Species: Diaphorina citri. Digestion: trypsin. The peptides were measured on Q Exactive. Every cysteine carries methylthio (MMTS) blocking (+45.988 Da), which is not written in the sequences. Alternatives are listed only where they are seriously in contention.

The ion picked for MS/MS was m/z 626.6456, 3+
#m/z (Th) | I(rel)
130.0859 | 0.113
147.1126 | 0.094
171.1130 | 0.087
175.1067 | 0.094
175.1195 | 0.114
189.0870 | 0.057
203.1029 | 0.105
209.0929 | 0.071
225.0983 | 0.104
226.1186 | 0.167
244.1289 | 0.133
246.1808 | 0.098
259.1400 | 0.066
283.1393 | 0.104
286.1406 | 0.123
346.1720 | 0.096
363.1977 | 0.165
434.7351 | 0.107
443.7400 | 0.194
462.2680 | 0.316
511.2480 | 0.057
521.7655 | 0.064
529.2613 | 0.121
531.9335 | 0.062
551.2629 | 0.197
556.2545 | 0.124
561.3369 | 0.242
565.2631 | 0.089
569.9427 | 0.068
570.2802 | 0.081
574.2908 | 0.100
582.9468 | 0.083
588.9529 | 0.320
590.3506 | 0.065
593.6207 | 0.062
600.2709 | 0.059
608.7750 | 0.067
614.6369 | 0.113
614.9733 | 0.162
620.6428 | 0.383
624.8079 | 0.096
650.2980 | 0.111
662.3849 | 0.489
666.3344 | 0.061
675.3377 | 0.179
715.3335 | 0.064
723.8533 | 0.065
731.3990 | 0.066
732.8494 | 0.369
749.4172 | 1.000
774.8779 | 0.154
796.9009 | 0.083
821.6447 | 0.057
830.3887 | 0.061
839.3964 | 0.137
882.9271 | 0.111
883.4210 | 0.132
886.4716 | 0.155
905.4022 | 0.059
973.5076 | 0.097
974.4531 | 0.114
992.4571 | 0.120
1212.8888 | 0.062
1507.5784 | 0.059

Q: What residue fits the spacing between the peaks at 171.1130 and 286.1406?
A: For a gap of 115.0276, the match is aspartate (D), with residue mass 115.0269.

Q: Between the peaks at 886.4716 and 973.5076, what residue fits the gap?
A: Measured gap 87.0360 versus residue mass 87.0320: a match to serine (S).

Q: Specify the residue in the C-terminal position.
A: Arginine, symbol R.

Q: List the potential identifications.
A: LGDKDTTSSSHSTVVSTR (near certain)

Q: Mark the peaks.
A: b2 at 171.1130; TT-CO internal at 175.1067; y1 at 175.1195; TS internal at 189.0870; TT internal at 203.1029; SH internal at 225.0983; DK internal at 244.1289; y2-NH3 at 259.1400; b3 at 286.1406; y3-NH3 at 346.1720; y3 at 363.1977; y8-H2O²⁺ at 434.7351; y8²⁺ at 443.7400; y4 at 462.2680; b5-H2O at 511.2480; y10-H2O²⁺ at 521.7655; b5 at 529.2613; b11-H2O²⁺ at 556.2545; y5 at 561.3369; b11²⁺ at 565.2631; y16³⁺ at 569.9427; y16³⁺ isotope at 570.2802; y11²⁺ at 574.2908; y17³⁺ at 588.9529; b12-NH3²⁺ at 600.2709; b12²⁺ at 608.7750; parent-H2O³⁺ at 620.6428; y12²⁺ at 624.8079; b13-H2O²⁺ at 650.2980; y6 at 662.3849; y13-H2O²⁺ at 666.3344; y13²⁺ at 675.3377; y14-H2O²⁺ at 723.8533; y7-H2O at 731.3990; y14²⁺ at 732.8494; y7 at 749.4172; y15²⁺ at 796.9009; y17²⁺ at 882.9271; y17²⁺ isotope at 883.4210; y8 at 886.4716; y9 at 973.5076; b10-H2O at 974.4531; b10 at 992.4571